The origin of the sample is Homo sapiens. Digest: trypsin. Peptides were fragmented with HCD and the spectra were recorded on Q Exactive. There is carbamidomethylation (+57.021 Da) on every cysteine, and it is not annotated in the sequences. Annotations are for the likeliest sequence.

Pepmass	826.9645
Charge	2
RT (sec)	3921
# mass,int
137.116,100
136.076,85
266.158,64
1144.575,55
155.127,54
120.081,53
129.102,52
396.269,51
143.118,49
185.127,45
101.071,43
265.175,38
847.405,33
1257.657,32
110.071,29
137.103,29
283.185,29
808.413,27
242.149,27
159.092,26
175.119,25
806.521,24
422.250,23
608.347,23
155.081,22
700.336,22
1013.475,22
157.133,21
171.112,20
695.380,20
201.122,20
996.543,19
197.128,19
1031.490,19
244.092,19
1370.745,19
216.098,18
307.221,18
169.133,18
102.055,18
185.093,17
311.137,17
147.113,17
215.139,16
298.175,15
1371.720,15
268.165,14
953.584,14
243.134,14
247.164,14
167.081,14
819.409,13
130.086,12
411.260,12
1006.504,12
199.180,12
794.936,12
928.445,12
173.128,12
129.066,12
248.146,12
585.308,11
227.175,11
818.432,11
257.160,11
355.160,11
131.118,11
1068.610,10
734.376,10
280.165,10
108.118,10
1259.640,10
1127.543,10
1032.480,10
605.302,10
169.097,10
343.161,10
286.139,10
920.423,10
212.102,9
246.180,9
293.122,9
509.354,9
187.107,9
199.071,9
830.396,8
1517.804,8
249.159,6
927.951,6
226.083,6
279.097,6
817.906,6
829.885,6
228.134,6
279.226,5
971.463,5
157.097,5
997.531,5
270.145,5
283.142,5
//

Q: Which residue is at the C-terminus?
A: K, that is, lysine.

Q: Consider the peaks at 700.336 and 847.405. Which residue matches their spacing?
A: With a residue mass of 147.068, phenylalanine (F) matches the gap of 147.069.

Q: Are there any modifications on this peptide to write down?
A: The answer is yes: a heavy SILAC label on K1 and a heavy SILAC label on K14.

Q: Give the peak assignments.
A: 155.127 is y1, 283.185 is y2, 396.269 is y3, 509.354 is y4, 806.521 is y7, 953.584 is y8, 1068.610 is y9, 307.221 is b3, 422.250 is b4, 585.308 is b5, 700.336 is b6, 847.405 is b7, 1031.490 is b9, 1144.575 is b10, 1257.657 is b11, 1370.745 is b12, 137.116 is y1-H2O, 265.175 is y2-H2O, 266.158 is y2-NH3, 1013.475 is b9-H2O, 1127.543 is b10-NH3, 279.226 is a3, 819.409 is a7, 280.165 is internal PSL-H2O, 286.139 is internal GID, 298.175 is internal PSL, 411.260 is internal PSLI, 101.071 is imm(Q), 120.081 is imm(F), 136.076 is imm(Y)

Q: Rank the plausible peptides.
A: K[Label:13C(6)15N(2)]GIDYDFPSLILQK[Label:13C(6)15N(2)] (near certain)

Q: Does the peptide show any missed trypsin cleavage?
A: None.

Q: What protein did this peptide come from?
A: MKI67 FHA domain-interacting nucleolar phosphoprotein (NIFK, Q9BYG3), residues 179 to 192.

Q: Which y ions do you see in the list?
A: y1, y2, y3, y4, y7, y8 and y9.